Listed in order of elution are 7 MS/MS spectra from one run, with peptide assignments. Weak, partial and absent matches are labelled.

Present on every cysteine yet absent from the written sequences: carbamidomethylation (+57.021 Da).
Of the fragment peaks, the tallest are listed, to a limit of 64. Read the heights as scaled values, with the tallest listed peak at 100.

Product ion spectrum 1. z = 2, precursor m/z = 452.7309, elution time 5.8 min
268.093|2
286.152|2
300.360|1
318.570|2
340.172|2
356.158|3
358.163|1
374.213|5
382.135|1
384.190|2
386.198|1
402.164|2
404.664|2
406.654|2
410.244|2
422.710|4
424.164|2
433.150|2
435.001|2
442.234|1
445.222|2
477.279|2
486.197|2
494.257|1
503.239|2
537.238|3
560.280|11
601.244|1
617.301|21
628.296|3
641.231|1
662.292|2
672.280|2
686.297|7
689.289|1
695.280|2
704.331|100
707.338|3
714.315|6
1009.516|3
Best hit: SLSGGEAQR
Est. probability: 0.99
Cleavages seen: 4 of 8
Observed mass: 903.447 Da
Annotation:
y7	704.331
y6	617.301
y5	560.280
y3	374.213
y2-17	286.152
b5-18	384.190

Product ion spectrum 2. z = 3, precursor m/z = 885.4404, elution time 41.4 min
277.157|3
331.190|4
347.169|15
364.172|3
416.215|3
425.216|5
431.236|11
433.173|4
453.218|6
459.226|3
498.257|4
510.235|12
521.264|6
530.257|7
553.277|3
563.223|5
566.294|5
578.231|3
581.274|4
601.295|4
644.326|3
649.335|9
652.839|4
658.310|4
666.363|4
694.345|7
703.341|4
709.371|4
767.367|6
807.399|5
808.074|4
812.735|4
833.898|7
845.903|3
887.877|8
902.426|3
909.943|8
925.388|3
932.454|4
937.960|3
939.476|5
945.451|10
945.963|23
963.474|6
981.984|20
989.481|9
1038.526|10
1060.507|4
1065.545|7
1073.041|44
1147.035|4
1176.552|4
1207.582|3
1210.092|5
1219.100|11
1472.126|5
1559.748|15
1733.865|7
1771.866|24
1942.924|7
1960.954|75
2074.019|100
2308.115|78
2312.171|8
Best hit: FAQYAIAASDEAIKDAGLTNDNIDK
Est. probability: 0.90
Cleavages seen: 9 of 24
Observed mass: 2653.299 Da
Annotation:
y20	2074.019
y22	2308.115
y19	1960.954
y21^2	1073.041
b3	347.169
b4	510.235
y18^2	945.451
y9	989.481
y17^2	909.943
b6	694.345
y19-18	1942.924
y23-17^2	1210.092
b5	581.274
y8	932.454
y10	1060.507
a5	553.277

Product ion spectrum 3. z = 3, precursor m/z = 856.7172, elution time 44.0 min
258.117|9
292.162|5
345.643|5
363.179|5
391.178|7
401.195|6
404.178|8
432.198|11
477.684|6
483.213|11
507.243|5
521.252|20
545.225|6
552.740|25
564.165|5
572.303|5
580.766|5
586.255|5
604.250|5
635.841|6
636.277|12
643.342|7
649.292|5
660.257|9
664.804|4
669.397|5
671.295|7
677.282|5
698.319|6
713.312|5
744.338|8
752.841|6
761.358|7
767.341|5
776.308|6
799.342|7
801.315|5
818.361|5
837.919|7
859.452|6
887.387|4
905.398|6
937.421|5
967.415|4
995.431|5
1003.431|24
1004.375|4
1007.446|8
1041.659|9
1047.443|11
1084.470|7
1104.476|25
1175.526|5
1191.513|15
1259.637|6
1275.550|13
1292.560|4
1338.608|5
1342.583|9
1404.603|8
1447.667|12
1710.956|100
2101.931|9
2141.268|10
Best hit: GTICNMGAEIGATTSTFGYDASMGR
Est. probability: 0.99
Cleavages seen: 13 of 24
Observed mass: 2567.130 Da
Annotation:
b11	1104.476
y10^2	552.740
y9	1003.431
y5	521.252
y11	1191.513
y12-17	1275.550
y6	636.277
b4	432.198
b10	1047.443
b6-17	660.257
y7	799.342
y19-18^2	937.421
y3	363.179
b6	677.282
b12	1175.526
y12	1292.560

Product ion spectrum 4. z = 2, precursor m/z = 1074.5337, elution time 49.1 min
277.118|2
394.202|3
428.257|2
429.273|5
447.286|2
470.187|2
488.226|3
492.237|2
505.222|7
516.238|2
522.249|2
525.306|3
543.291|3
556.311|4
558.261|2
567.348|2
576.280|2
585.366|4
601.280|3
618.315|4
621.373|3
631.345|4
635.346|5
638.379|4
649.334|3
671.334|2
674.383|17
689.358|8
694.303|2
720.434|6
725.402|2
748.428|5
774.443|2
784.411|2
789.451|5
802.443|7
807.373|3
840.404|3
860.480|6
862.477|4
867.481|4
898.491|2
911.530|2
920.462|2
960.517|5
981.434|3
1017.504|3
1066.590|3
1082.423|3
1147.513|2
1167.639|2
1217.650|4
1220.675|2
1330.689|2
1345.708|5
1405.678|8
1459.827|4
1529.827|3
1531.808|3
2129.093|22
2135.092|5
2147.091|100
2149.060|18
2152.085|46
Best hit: NPSILILDEATSSLDSESEK
Est. probability: 0.90
Cleavages seen: 7 of 19
Observed mass: 2147.053 Da
Annotation:
b6	638.379
y9	981.434
b5	525.306
b6-17	621.373
y7	807.373
b10	1066.590
b4-18	394.202
y19^2	1017.504
y4	492.237
b11	1167.639

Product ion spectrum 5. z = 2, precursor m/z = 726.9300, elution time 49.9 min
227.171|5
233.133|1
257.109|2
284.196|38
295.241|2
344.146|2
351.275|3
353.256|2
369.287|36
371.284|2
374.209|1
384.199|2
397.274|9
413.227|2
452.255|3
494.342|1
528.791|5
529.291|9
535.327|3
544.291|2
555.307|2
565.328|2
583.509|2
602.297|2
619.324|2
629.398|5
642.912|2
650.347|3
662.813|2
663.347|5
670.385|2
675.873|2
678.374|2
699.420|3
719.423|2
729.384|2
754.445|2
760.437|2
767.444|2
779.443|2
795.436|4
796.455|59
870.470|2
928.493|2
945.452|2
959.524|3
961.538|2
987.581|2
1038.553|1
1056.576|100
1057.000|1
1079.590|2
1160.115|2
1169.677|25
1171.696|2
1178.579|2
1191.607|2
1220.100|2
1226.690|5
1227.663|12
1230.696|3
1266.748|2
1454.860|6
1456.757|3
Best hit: ILGLPYPGGPLIDK
Est. probability: 0.99
Cleavages seen: 7 of 13
Protein: tRNA N6-adenosine threonylcarbamoyltransferase (tsaD, A0A1M5IE53)
Observed mass: 1451.845 Da
Annotation:
y10	1056.576
y8	796.455
b3	284.196
a4	369.287
y11	1169.677
b4	397.274
y10^2	528.791
b2	227.171
y12	1226.690
internal PGGPLI	535.327
y9	959.524
b7	754.445
y8-17	779.443
y13^2	670.385
b5	494.342
y10-18	1038.553
internal LPY	374.209

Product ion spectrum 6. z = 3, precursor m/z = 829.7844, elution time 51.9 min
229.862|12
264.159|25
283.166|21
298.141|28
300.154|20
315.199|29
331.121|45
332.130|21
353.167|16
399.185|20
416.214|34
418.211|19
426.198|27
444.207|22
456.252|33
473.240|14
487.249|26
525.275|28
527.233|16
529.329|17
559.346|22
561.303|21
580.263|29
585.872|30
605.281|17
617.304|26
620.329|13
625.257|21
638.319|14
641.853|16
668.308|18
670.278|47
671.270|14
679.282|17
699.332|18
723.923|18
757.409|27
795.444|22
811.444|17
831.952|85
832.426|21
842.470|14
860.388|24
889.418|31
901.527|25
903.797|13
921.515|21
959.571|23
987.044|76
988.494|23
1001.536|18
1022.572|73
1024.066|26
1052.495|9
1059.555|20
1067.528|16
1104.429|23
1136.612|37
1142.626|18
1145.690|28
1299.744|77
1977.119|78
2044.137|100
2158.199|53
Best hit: TNDLAGDGTTTATVLAQAIVKEGLK
Est. probability: 0.60
Observed mass: 2486.331 Da
Annotation:
y21	2044.137
y20^2	987.044
y21^2	1022.572
b7-17	670.278
b3	331.121
y23^2	1136.612
a4	416.214
b4-18	426.198
b4	444.207
internal DLA	300.154

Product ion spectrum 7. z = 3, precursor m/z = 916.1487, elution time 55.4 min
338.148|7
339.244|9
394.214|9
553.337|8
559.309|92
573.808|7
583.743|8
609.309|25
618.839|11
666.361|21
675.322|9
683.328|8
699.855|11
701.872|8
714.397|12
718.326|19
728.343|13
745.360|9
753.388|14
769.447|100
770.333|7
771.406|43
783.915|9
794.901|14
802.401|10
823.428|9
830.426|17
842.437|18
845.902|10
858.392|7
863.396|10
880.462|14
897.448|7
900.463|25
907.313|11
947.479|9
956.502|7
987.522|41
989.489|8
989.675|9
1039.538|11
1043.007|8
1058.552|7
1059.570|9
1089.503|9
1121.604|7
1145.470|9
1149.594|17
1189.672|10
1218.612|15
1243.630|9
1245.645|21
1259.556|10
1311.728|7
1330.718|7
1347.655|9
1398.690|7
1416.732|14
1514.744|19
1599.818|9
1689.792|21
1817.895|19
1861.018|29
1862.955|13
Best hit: GVAFGADSGTVALALATGEASMPIPESVK
Est. probability: 0.60
Observed mass: 2745.424 Da
Annotation:
y7	769.447
y5	559.309
y9	987.522
y24-17^2	1149.594
y14	1416.732
y14-18^2	699.855
b10	863.396
b15	1330.718
y14-18	1398.690
y10	1058.552

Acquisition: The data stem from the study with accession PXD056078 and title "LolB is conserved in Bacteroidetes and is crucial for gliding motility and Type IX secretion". The specimen is from Flavobacterium johnsoniae. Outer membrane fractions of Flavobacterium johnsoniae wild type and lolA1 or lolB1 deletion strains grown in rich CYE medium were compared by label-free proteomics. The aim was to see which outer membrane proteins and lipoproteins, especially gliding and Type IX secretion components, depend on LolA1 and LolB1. Proteins were proteolysed with trypsin. Which instrument? timsTOF Pro.